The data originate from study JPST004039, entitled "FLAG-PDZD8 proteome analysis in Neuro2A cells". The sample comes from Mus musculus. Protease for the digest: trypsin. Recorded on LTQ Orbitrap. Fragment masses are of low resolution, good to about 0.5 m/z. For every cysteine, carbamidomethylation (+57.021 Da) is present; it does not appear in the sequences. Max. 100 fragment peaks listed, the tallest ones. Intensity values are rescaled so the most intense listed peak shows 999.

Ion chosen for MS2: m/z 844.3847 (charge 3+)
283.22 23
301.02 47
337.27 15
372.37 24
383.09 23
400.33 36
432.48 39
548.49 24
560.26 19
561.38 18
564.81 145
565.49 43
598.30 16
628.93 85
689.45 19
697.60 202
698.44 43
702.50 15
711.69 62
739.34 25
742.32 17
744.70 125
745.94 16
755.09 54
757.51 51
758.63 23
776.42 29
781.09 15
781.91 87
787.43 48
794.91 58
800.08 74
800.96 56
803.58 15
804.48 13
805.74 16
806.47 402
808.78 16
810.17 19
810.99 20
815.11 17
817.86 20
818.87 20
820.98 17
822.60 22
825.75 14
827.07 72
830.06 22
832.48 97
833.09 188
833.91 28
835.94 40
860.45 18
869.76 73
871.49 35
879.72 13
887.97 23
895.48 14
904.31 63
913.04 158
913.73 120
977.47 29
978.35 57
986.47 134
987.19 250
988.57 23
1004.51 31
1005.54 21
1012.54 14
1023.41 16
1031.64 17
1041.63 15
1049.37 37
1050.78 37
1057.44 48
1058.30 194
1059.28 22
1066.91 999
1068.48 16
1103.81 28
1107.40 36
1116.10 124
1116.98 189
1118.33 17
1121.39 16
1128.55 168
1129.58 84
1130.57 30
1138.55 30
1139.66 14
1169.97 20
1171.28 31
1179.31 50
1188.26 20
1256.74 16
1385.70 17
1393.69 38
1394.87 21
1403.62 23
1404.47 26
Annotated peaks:
y6	757.51
y7 +N	871.49
y9 +PC	1128.55
y9++	564.81
y10++ +K	628.93
y11 +H	1393.69
y11++	697.60
y12++ +D	755.09
y15++ +STQ	913.04
y17++ +CF	1066.91
y18++ +V	1116.10
y18+++	744.70
y20+++ +GQ	806.47
b3 +N(+0.98)GQ	301.02
b4 +V	400.33
b10	1138.55
b12 +HK	1403.62
b15++ +PCN	887.97
b20++	1179.31
y6-H2O	739.34
y6 iso1	758.63
y9 iso1	1129.58
b10 iso1	1139.66
y11 iso1	1394.87
b12 iso1	1404.47
Peptide call: N(+0.98)GQVCFSTQDHKPCNPVEKER
Confidence: 0.95
Formula: C104H163N33O37S2
Monoisotopic mass: 2530.1329 Da
Mass error: -0.3 ppm
Explained intensity: 49%
Taxon: Mus musculus